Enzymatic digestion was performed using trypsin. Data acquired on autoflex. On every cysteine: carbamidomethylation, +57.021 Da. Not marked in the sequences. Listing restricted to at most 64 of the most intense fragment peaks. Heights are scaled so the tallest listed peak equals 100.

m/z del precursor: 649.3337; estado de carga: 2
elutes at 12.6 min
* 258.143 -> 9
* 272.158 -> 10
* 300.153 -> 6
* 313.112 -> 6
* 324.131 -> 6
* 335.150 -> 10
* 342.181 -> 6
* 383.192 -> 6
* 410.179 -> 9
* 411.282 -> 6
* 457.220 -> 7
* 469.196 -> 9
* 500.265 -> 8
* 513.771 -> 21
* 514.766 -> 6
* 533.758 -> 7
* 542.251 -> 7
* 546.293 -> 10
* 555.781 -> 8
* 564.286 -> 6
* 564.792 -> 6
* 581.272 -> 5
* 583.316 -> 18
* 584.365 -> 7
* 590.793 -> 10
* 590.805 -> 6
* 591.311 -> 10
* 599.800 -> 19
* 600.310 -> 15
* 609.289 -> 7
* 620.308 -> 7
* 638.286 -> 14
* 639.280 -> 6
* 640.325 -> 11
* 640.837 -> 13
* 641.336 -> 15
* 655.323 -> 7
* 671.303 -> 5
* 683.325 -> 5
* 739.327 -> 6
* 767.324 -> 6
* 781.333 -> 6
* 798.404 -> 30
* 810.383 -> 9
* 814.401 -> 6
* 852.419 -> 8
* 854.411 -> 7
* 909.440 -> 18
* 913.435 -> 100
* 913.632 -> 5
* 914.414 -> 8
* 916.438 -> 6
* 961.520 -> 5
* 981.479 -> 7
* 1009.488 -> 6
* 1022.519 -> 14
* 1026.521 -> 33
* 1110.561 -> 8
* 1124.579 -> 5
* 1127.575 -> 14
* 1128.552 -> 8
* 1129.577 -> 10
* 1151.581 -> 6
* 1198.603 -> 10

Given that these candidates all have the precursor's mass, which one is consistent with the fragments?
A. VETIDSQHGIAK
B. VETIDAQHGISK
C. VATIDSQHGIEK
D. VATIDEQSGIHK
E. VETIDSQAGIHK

Answer: C
Matched b and y ions by option: 3 for A, 3 for B, 16 for C, 12 for D and 3 for E.

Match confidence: high, 99%
Ion assignments:
y2-18 258.143
b3 272.158
int GIE 300.153
int SQHG 410.179
y8(2+) 457.220
b5 500.265
y9(2+) 513.771
y10-17(2+) 555.781
y10(2+) 564.286
y10(2+)+i 564.792
y5 583.316
y11-18(2+) 590.805
y11(2+) 599.800
parent-18(2+) 640.325
parent-17(2+) 640.837
parent-17(2+)+i 641.336
y7 798.404
b8 852.419
b9 909.440
y8 913.435
y9-17 1009.488
b10 1022.519
y9 1026.521
y10-17 1110.561
y10 1127.575
b11 1151.581
y11 1198.603